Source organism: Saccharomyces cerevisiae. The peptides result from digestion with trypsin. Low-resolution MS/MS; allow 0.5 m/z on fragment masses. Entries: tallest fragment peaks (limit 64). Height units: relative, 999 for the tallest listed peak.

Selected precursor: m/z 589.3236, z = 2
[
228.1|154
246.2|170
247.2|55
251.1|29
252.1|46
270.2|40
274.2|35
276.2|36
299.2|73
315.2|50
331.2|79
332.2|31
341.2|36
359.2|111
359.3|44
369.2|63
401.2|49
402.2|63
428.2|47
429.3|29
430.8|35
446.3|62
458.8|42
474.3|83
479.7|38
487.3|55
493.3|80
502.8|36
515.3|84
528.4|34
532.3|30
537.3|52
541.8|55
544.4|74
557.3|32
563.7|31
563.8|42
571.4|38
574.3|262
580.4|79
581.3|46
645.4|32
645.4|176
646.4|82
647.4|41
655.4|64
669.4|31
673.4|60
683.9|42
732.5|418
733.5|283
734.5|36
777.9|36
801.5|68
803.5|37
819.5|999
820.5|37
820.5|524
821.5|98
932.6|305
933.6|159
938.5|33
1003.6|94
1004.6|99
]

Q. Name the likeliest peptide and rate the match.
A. STGLKSASDALK, probability 99%

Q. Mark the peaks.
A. y4 = 446.3; y8 = 819.5; y9 = 932.6; b3 = 246.2; b4 = 359.2; b5 = 487.3; b6 = 574.3; b7 = 645.4; b8 = 732.5; y4-H2O = 428.2; y5-H2O = 515.3; y7-H2O = 673.4; y8-H2O = 801.5; b3-H2O = 228.1; b4-H2O = 341.2; b6-NH3 = 557.3; a11 = 1003.6; b7 M+1 = 646.4; y8 M+1 = 820.5; y9 M+1 = 933.6

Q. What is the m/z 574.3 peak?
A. Peak at m/z 574.3, assigned b6: the first 6 residues (STGLKS), charge 1+.

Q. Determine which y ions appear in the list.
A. y4, y8 and y9.

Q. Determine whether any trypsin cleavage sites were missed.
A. Missed cleavage count: 1; located after K5.

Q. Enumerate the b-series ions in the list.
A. b3, b4, b5, b6, b7 and b8.